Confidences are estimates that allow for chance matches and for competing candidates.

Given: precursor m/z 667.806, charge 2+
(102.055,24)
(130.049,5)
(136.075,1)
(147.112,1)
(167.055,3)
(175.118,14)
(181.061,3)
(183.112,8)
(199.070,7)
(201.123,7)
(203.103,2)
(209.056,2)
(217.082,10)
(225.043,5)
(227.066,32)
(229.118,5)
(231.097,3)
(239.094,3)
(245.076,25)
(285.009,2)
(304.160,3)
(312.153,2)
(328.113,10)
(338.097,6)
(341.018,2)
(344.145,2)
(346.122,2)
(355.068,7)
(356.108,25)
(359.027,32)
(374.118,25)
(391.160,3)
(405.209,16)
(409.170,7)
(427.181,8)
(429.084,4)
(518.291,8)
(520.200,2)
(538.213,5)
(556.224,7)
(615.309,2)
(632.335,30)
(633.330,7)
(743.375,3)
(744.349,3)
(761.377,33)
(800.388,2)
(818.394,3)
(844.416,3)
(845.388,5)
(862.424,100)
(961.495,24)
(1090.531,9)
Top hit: EDEVTENLTER
Confidence in the match: 0.99
Formula: C53H87N15O25
Monoisotopic mass: 1333.5998 Da
Intensity explained: 75%
Bond coverage: 9 of 10
Stretches of unproven order: E1-D2
What each peak is:
175.118	y1
304.160	y2
405.209	y3
518.291	y4
632.335	y5
761.377	y6
862.424	y7
961.495	y8
1090.531	y9
245.076	b2
374.118	b3
615.309	y5-NH3
744.349	y6-NH3
844.416	y7-H2O
227.066	b2-H2O
356.108	b3-H2O
556.224	b5-H2O
102.055	a1
217.082	a2
346.122	a3
183.112	int(VT-H2O)
201.123	int(VT)
203.103	int(TE-CO)
229.118	int(EV)
231.097	int(TE)
344.145	int(DEV)

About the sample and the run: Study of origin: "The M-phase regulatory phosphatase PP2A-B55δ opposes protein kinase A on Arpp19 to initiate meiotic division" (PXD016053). The sample comes from Xenopus laevis. Enzymatic digestion was performed using trypsin. Measurements were performed with Q Exactive Plus as the instrument.